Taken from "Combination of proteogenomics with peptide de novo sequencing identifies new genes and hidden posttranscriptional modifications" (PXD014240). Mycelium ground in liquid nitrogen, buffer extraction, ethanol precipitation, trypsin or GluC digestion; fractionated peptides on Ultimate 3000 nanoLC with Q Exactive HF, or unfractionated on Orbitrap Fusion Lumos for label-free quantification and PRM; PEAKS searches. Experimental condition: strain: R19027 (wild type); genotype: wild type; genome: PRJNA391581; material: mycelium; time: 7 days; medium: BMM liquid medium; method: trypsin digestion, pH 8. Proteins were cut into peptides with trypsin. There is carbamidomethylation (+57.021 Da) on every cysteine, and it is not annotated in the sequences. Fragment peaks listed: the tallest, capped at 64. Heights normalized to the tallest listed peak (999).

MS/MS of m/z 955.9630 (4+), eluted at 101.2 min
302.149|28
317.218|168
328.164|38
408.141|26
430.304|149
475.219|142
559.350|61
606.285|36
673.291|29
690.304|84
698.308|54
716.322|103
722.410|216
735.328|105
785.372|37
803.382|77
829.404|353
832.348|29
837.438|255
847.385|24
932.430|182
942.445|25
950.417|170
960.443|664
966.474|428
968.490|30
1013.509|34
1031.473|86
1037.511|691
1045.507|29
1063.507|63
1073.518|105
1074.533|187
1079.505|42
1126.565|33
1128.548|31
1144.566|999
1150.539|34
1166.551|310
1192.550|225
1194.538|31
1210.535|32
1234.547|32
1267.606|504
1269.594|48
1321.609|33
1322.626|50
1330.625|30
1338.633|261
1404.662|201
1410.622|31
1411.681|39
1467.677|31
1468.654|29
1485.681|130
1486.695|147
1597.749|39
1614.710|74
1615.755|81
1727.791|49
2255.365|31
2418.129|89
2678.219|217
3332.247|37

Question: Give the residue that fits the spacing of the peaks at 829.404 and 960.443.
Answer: The difference is 131.039, which corresponds to methionine (M), residue mass 131.040.

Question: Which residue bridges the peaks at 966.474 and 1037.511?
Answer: Delta = 71.037; match: alanine (A) (residue mass 71.037).

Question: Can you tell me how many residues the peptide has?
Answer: Its length is 34 residues.

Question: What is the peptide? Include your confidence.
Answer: KQGDGETIMLAPYPTFESQLEFATEAEDYELGLK [near certain]

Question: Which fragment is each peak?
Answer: y3 (317.218) | int EDY (408.141) | y4 (430.304) | int ETIM (475.219) | y5 (559.350) | int PTFESQ (690.304) | b7-H2O (698.308) | b7 (716.322) | y6 (722.410) | b8 (829.404) | y7 (837.438) | b9-H2O (942.445) | b9 (960.443) | y8 (966.474) | y9 (1037.511) | b10 (1073.518) | b11-H2O (1126.565) | b11 (1144.566) | y10 (1166.551) | y11 (1267.606) | y12-NH3 (1321.609) | y23-NH3 2+ (1330.625) | y12 (1338.633) | b13 (1404.662) | y13-H2O (1467.677) | y13 (1485.681) | y13 isotope (1486.695) | y14-NH3 (1597.749)

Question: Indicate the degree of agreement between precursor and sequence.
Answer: The computed m/z is 955.9592; the error is therefore +4.0 ppm.

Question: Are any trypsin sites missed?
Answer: The number of missed sites is 1: after K1.

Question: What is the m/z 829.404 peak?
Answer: The identity of the m/z 829.404 peak is b8: the first 8 residues (KQGDGETI), charge 1+.